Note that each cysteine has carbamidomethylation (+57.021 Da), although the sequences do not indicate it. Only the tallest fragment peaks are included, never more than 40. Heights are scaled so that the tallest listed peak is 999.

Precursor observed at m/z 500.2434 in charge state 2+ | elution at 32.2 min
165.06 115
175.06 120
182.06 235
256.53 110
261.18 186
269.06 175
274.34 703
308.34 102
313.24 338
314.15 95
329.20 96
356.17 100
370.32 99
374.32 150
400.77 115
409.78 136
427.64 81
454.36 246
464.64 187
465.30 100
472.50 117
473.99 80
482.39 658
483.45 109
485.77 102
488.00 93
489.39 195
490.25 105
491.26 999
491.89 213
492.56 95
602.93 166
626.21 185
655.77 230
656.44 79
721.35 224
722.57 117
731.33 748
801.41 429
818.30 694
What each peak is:
182.06,y1 +Y
269.06,y2 +S
626.21,y5 +DNQ
261.18,b2 +FI
374.32,b3 +L
489.39,b4 +D
731.33,b6 +NQ
818.30,b7 +S
356.17,b3-H2O
491.26,parent-H2O++
Candidate peptides:
1) FILDNQSY, near certain
Formula: C46H66N10O15 | Calculated mass: 998.4709 Da | Matched intensity: 40% | Backbone bonds with an ion: 5 of 7 | Protein match: Pyruvate:ferredoxin oxidoreductase (nifJ, A0A1F2PLS7) | Protein positions: 948-955 | Organism: Acetobacterium wieringae | Specificity: one end was not made by the enzyme

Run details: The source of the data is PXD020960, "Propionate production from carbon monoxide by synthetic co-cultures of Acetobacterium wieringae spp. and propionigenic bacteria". Organisms in this study: Acetobacterium wieringae and Anaerotignum neopropionicum DSM 3847. Sample conditions: strain: Acetobacterium wieringae strain JM + Anaerotignum neopropionicum DSM 3847; material: cell pellet; treatment: carbon monoxide with 20 mM acetate; medium: basal medium with 1 mM formate, 0.1 g/L yeast extract, 20 mM acetate, CO/N2/CO2 (50:30:20) headspace; time: day 4; extract: SDS lysate, in-gel trypsin digest; fraction: gel slice 1. The proteins were cleaved with trypsin. Peptides were fragmented with CID and the spectra were recorded on LTQ Orbitrap. Fragments were measured at unit resolution, so match them within 0.5 m/z.